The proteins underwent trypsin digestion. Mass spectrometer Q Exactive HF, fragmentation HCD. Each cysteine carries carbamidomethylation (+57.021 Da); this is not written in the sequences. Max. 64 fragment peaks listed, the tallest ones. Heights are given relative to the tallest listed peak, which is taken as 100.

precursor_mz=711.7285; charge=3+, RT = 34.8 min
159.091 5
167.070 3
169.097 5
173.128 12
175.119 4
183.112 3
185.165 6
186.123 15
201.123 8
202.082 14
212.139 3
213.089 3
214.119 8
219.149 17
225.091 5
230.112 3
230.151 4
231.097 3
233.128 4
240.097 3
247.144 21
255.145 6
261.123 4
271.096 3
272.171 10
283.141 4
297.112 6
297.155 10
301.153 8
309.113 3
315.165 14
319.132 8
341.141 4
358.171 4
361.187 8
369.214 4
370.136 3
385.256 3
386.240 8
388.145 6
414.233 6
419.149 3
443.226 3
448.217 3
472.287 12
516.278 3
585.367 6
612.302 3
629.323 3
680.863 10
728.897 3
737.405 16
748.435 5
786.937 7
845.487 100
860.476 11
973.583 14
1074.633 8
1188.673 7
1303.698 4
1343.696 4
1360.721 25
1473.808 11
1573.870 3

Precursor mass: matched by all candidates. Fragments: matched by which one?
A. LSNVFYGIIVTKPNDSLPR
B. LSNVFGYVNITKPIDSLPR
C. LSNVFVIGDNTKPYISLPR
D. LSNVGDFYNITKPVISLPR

Selected: C, LSNVFVIGDNTKPYISLPR.

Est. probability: 99%
Assigned peaks: a2 (173.128), y1 (175.119), b2-H2O (183.112), int NV-CO (186.123), b2 (201.123), int SN (202.082), int TK-H2O (212.139), int NV (214.119), int VF-CO (219.149), int TK (230.151), int PY-CO (233.128), int VF (247.144), y2-NH3 (255.145), int PY (261.123), y2 (272.171), int SNV-H2O (283.141), b3-H2O (297.155), int SNV (301.153), b3 (315.165), int NVF (361.187), y3 (385.256), a4 (386.240), int GDNT (388.145), b4 (414.233), int SNVF (448.217), y4 (472.287), y5 (585.367), y12 2+ (680.863), y13-NH3 2+ (728.897), y13 2+ (737.405), y6 (748.435), y14 2+ (786.937), y7 (845.487), y15 2+ (860.476), y8 (973.583), y9 (1074.633), y10 (1188.673), y11 (1303.698), y12-NH3 (1343.696), y12 (1360.721), y13 (1473.808)